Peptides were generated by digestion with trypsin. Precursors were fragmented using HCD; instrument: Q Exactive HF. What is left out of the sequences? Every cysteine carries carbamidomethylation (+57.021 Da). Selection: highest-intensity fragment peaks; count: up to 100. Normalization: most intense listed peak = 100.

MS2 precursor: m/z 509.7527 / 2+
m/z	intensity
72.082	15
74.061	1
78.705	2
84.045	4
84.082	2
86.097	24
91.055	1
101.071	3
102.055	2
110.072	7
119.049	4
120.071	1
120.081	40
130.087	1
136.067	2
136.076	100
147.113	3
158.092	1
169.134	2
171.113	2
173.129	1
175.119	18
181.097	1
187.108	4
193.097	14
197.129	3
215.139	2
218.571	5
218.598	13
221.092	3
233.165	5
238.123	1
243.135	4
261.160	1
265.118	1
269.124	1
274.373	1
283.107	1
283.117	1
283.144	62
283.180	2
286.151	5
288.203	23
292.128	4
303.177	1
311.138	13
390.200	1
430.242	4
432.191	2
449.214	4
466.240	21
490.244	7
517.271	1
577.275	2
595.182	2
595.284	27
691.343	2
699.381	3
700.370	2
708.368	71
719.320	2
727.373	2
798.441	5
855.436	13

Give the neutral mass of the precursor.
In daltons, 1017.491, from (m/z − 1.00728) × 2.

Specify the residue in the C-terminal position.
Arginine (R).

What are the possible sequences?
YFLEYQR - 0.99

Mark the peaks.
84.05 -> immonium E-H2O; 86.10 -> immonium L/I; 101.07 -> immonium Q; 102.06 -> immonium E; 120.08 -> immonium F; 136.08 -> immonium Y; 158.09 -> y1-NH3; 175.12 -> y1; 215.14 -> LE-CO internal; 233.17 -> FL-CO internal; 243.14 -> LE internal; 261.16 -> FL internal; 283.14 -> a2; 286.15 -> y2-NH3; 292.13 -> YQ internal; 303.18 -> y2; 311.14 -> b2; 390.20 -> FLE internal; 449.21 -> y3-NH3; 466.24 -> y3; 577.28 -> y4-H2O; 595.28 -> y4; 691.34 -> y5-NH3; 708.37 -> y5; 855.44 -> y6

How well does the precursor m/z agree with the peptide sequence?
A theoretical m/z of 509.7533 puts the error at -1.1 ppm.